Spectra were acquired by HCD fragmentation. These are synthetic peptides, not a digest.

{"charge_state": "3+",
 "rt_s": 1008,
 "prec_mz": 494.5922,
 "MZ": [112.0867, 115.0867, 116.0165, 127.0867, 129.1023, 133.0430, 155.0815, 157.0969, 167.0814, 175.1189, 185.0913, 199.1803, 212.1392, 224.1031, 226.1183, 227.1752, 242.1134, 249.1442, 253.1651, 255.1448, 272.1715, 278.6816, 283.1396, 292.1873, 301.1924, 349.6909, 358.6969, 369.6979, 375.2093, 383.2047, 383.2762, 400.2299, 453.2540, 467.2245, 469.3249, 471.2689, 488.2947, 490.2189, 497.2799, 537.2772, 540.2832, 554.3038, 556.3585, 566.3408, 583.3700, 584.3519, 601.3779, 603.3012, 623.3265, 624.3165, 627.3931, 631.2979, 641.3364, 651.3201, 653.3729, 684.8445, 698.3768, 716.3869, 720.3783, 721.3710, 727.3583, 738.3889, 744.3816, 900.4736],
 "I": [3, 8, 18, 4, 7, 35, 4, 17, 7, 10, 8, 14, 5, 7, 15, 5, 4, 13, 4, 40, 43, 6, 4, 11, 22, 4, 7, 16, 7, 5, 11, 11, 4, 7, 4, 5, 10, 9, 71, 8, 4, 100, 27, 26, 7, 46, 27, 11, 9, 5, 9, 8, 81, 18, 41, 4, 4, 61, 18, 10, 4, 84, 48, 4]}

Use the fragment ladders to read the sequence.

The neutral mass calculated from the precursor m/z 494.5922 and charge 3+ is 1480.755 Da.

Starting from water plus a proton (19.018), the y series reads from the C-terminus:
y1 175.1189: +156.1011 = R
y2 272.1715: +97.0526 = P
y3 400.2299: +128.0584 = Q
y4 497.2799: +97.0500 = P
y5 554.3038: +57.0239 = G
y6 641.3364: +87.0326 = S
y7 738.3889: +97.0525 = P
The last y ion falls 743.37 short of MH+, which corresponds to residues left unassigned

The b ladder begins at 1.007 (a proton) and is read from the N-terminus:
b2 227.1752: +226.1679 = maybe L/I + L/I
b3 383.2762: +156.1010 = R
b ion 584.3519: +201.0757 = a mass that would fit N + S
b ion 744.3816: +160.0297 = C(+57.02)

These steps get as far as <gap 226.1679>R<gap 201.0757>C(cam)PSGPQPR, leaving the gaps open.

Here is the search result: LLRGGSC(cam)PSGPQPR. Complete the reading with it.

226.1679 Da is LL, whose residues add up to 226.168.
201.0757 Da is GGS, whose residues add up to 201.075.
The whole peptide comes to 1480.757 Da, against 1480.755 measured.

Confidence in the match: 99%
Ion assignments: 175.1189 y_1; 272.1715 y_2; 400.2299 y_3; 497.2799 y_4; 249.1442 y_4++; 554.3038 y_5; 641.3364 y_6; 738.3889 y_7; 369.6979 y_7++; 684.8445 y_13++; 227.1752 b_2; 383.2762 b_3; 584.3519 b_6; 744.3816 b_7; 255.1448 y_2-NH3; 383.2047 y_3-NH3; 537.2772 y_5-NH3; 623.3265 y_6-H2O; 720.3783 y_7-H2O; 212.1392 b_4-NH3++; 566.3408 b_6-H2O; 727.3583 b_7-NH3; 199.1803 a_2; 556.3585 a_6; 716.3869 a_7; 127.0867 GP-CO internal; 155.0815 GP internal; 157.0969 PS-CO internal; 167.0814 PS-H2O internal; 185.0913 PS internal; 224.1031 PSG-H2O internal; 226.1183 PQ internal; 242.1134 PSG internal; 283.1396 GPQ internal; 467.2245 PSGPQ internal; 112.0867 immonium R-NH3; 133.0430 immonium C(cam)